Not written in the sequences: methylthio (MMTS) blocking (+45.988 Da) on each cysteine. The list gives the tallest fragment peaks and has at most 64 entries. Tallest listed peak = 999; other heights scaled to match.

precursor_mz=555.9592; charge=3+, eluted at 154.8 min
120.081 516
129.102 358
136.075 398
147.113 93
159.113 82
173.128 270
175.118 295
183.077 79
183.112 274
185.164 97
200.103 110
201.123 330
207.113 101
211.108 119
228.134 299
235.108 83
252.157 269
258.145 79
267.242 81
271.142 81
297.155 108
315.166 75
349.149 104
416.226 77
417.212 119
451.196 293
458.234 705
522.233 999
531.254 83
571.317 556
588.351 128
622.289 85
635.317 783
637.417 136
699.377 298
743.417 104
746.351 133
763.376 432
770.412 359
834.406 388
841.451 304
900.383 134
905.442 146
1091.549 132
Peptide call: LNSFISVAAQLAM[Oxidation]ER (near certain, 99%)
Intensity explained: 78%; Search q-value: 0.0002; Source protein: Protein SAN1 (SAN1, P22470); Organism: Saccharomyces cerevisiae; Precursor neutral mass: 1664.856 Da; Residues the ladder does not order: L1-N2, F4-I5, S6-V7, M13-E14
Fragment annotation: 120.081 = immonium F, 173.128 = int. IS-CO, 175.118 = y1, 183.112 = int. IS-H2O, 200.103 = int. AQ, 201.123 = int. IS, 207.113 = int. SF-CO, 211.108 = b2-NH3, 228.134 = b2, 235.108 = int. SF, 258.145 = int. SVA, 271.142 = int. AAQ, 297.155 = b3-H2O, 315.166 = b3, 349.149 = int. NSF, 451.196 = y3, 458.234 = y4-CH4SO, 522.233 = y4, 571.317 = y5-CH4SO, 635.317 = y5, 699.377 = y6-CH4SO, 746.351 = y6-NH3, 763.376 = y6, 770.412 = y7-CH4SO, 834.406 = y7, 841.451 = y8-CH4SO, 905.442 = y8, 1091.549 = y10

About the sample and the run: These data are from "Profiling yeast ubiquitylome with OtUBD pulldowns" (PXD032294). Derived from Saccharomyces cerevisiae. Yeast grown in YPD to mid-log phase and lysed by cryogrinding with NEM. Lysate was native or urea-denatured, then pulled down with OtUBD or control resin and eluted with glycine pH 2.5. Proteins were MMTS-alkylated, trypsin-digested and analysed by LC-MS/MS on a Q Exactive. Experimental condition: material: whole cell lysate, affinity pulldown eluate; medium: YPD; time: mid-exponential phase. Digestion: trypsin. The data come from Q Exactive.